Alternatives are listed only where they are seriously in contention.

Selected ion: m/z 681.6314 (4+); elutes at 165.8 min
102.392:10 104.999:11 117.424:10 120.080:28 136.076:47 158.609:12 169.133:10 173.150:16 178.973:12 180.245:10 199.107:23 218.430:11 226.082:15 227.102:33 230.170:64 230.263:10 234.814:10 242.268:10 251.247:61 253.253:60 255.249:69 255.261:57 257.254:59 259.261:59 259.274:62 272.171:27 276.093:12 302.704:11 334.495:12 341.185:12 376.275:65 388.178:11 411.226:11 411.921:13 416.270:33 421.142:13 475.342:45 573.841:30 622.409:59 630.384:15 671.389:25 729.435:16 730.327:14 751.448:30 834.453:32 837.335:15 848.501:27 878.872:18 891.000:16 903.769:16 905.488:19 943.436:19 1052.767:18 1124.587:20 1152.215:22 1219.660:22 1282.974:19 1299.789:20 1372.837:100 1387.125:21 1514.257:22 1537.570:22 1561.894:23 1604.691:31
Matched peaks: 376.275 y1; 475.342 y2; 622.409 y3; 751.448 y4; 848.501 y5; 573.841 b6++; 630.384 b7++; 1372.837 b8; 729.435 int K(+229.16)LEE; 120.080 imm. F; 230.170 cleaved tag
Proposed sequence: (+229.16)-TSK(+229.16)LEELLMQDEPEFVK(+229.16) - 99%
Precursor error: -3.9 ppm
Intensity explained: 28%
Cleavages seen: 8 of 16
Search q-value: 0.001
Protein match: Uncharacterized protein (MGAL_10B007668, A0A8B6C449)
Protein positions: 11-27
Organism: Mytilus galloprovincialis

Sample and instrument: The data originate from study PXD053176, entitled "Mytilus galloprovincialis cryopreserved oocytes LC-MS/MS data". Organism: Mytilus galloprovincialis. Recorded for this sample: material: oocytes; multiplexed conditions: seawater control, DMSO 1.5 M, ethylene glycol 1.5 M, each cryoprotectant with flash freezing or monitored slow freezing; fraction: 5. The proteins had been digested by trypsin. The mass spectrometer used for acquisition was LTQ Orbitrap Elite.